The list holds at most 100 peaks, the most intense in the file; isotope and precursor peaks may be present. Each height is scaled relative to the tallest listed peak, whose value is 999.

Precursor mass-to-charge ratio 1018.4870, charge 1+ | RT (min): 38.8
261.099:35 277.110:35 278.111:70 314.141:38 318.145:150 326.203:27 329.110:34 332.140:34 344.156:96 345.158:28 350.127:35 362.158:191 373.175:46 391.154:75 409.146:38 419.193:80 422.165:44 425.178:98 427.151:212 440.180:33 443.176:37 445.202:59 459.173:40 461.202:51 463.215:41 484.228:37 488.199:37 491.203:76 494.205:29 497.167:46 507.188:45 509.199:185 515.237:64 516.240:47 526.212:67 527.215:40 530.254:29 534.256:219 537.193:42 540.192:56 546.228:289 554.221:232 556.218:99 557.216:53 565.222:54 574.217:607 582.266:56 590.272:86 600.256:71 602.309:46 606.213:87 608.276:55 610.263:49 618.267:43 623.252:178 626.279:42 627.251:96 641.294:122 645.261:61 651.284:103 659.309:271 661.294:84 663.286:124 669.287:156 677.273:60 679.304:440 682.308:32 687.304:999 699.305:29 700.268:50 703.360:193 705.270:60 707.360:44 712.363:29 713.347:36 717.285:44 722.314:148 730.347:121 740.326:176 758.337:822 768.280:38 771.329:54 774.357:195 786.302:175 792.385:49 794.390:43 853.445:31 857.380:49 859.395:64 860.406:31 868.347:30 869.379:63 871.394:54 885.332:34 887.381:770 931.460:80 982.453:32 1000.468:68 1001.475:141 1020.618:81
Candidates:
- SHSDFLAEL (near certain, 99%)
PTMs: none
Elemental formula: C45H67N11O16
Precursor error: +2.9 ppm
Cleavages seen: 8 of 8
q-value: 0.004
Observed mass: 1017.480 Da
Peaks accounted for: 350.13 internal-SDF | 409.15 b4-H2O | 427.15 b4 | 463.22 internal-SDFL | 546.23 a5 | 556.22 b5-H2O | 557.22 b5-H2O 13C | 574.22 b5 | 659.31 a6 | 669.29 b6-H2O | 687.30 b6 | 707.36 y6 | 730.35 a7 | 740.33 b7-H2O | 758.34 b7 | 794.39 y7 | 859.40 a8 | 860.41 a8 13C | 869.38 b8-H2O | 887.38 b8 | 931.46 y8 | 1000.47 prec-H2O | 1001.48 prec-NH3

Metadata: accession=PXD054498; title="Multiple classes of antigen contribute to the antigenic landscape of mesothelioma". The sample comes from Homo sapiens. Sample details: material: pleural effusion cells; clinical group: epithelioid malignant pleural mesothelioma; extract: HLA class I peptides (W6/32 immunoprecipitation). The peptides were not produced by a protease digestion step. These spectra were measured on Bruker Daltonics timsTOF series.